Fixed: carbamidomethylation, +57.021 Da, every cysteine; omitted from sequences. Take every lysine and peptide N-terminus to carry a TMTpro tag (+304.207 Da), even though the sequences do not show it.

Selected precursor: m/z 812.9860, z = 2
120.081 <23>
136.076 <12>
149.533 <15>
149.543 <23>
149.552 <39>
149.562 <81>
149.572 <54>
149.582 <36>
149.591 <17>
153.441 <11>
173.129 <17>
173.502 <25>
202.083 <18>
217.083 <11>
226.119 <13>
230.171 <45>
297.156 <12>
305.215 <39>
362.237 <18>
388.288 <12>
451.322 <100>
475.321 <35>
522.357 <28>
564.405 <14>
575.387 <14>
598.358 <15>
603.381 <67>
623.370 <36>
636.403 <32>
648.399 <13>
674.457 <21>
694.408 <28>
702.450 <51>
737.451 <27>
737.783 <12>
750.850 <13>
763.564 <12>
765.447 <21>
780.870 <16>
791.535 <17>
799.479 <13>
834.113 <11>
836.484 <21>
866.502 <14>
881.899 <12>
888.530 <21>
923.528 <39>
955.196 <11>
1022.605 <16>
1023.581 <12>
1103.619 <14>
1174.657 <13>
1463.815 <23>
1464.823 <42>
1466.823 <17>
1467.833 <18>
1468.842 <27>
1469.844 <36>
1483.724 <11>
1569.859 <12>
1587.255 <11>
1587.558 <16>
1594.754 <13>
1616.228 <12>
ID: GIQVWTNAK [firm, 99%]
Mods: only the fixed ones
Chemical formula: C62[13C]14H123N15[15N]4O19
Calculated mass: 1623.9594 Da
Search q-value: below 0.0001
Assigned peaks:
y1+: 451.32
y2+: 522.36
y3+: 636.40
y4+: 737.45
y5+: 923.53
y6+: 1022.61
b1+: 362.24
b2+: 475.32
b3+: 603.38
b4+: 702.45
b5+: 888.53
b7+: 1103.62
b8+: 1174.66
y8-H2O++: 623.37
a3+: 575.39
a4+: 674.46
tag ion: 305.22

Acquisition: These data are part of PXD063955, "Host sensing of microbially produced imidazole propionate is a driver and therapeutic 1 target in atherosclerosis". Sample from Mus musculus. Protease for the digest: trypsin. Instrument = Orbitrap Fusion; fragmentation = HCD.